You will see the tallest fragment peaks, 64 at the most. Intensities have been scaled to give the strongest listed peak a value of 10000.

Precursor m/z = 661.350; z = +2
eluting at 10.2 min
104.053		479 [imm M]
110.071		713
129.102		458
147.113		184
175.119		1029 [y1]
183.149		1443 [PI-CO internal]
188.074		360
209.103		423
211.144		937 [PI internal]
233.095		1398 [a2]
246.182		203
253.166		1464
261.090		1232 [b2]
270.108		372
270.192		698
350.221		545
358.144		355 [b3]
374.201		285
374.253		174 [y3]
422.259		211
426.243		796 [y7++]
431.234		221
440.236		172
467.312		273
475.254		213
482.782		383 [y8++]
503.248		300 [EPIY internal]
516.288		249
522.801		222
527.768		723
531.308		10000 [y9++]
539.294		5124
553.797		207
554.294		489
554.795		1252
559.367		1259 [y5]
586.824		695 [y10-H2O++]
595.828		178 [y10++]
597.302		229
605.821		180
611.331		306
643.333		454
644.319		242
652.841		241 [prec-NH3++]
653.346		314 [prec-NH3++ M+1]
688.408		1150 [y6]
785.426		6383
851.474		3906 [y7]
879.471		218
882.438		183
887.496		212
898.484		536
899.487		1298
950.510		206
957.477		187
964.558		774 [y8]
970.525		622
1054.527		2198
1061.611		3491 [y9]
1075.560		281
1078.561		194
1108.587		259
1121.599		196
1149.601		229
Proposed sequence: MEPIYEGKAKR, high
PTMs: none
Monoisotopic mass: 1320.6860 Da
Matched intensity: 51%
Backbone bonds with an ion: 8 of 10
Observed mass: 1320.685 Da

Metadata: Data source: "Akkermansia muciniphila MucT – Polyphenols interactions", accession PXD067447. The sample derives from Akkermansia muciniphila ATCC BAA-835. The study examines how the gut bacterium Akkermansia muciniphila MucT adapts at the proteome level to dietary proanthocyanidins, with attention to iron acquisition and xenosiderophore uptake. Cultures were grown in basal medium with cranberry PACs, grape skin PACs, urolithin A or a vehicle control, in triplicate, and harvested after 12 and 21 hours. The proteins underwent trypsin digestion. The spectra come from Orbitrap Exploris 480, and fragmentation was by HCD.